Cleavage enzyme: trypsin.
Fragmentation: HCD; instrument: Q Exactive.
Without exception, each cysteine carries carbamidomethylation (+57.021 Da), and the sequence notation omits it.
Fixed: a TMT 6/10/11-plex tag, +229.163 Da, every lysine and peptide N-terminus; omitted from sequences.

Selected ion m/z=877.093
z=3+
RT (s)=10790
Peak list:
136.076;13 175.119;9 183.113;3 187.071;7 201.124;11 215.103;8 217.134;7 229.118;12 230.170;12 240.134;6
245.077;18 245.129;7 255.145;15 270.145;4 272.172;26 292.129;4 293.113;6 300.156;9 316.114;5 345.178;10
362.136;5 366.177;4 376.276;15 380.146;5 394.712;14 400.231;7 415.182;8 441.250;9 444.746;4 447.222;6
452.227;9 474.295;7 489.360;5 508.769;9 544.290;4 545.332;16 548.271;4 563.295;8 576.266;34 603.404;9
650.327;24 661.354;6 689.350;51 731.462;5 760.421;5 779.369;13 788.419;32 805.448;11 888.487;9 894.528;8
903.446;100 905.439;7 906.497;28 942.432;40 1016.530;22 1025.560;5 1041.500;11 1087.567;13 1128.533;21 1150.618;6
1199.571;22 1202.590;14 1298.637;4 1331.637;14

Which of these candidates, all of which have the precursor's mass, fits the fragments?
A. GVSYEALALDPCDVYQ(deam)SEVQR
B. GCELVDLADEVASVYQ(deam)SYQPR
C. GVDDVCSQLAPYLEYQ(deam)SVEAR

Which one? B, GCELVDLADEVASVYQ(deam)SYQPR. The b and y ions that match come to 1 for A, 20 for B and 2 for C.

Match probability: 0.99
Interpreted peaks: imm. Y 136.08, y(1) 175.12, AD internal 187.07, DL-28 internal 201.12, VD internal 215.10, DL internal 229.12, tag ion 230.17, DE internal 245.08, y(2)-17 255.15, y(2) 272.17, YQ internal 292.13, YQ(deam) internal 293.11, DLA internal 300.16, ADE internal 316.11, YQ(deam)S-18 internal 362.14, YQ(deam)S internal 380.15, y(3) 400.23, DLAD internal 415.18, b(2) 447.22, a(3) 548.27, y(4) 563.30, b(3) 576.27, y(5) 650.33, a(4) 661.35, b(4) 689.35, a(5) 760.42, y(6) 779.37, b(5) 788.42, b(6) 903.45, y(7) 942.43, b(7) 1016.53, y(8) 1041.50, b(8) 1087.57, y(9) 1128.53, y(10) 1199.57, b(9) 1202.59, y(11) 1298.64, b(10) 1331.64